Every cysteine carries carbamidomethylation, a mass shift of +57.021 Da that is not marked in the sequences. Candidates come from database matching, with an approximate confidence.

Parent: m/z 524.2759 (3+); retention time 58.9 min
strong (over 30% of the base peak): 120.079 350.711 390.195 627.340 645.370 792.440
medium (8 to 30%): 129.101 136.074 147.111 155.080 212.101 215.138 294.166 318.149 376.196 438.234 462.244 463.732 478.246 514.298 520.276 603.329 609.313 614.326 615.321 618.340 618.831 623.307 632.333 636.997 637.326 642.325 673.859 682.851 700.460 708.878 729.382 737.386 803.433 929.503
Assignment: PGYPNLHFPLRPY
Confidence: 99%
Alternatives: none found
PTMs: none
Molecular formula: C77H107N19O17
Precursor error: -2.1 ppm
Bonds covered: 6 of 12
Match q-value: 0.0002
Protein's organism: Homo sapiens
Neutral mass: 1569.806 Da
Order not shown by the fragments: P4-L6, P9-Y13
Peak identities: {"645.370": "y5", "792.440": "y6", "929.503": "y7", "627.340": "y10++", "708.878": "y11++", "737.386": "y12++", "155.080": "b2", "318.149": "b3", "642.325": "b6", "390.195": "b7++", "463.732": "b8++", "618.831": "y10-NH3++", "614.326": "a6", "212.101": "int(PN)", "462.244": "int(PNLH)", "609.313": "int(PNLHF)", "120.079": "imm. F", "136.074": "imm. Y"}

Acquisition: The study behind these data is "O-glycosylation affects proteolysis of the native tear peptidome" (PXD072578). The sample is from Homo sapiens. Endogenous (native) tear fluid peptides were profiled to characterise circulating O-glycopeptides and how O-glycan proximity affects proteolytic cleavage. Tear fluid from two individual donors and one pooled sample was analysed label-free without enzymatic digestion. Recorded for this sample: material: tear fluid; extract: endogenous peptides (10 kDa filtrate). A protease was not used on the sample before the peptides were measured. The fragmentation method was HCD, and the measurements were made on Orbitrap Eclipse.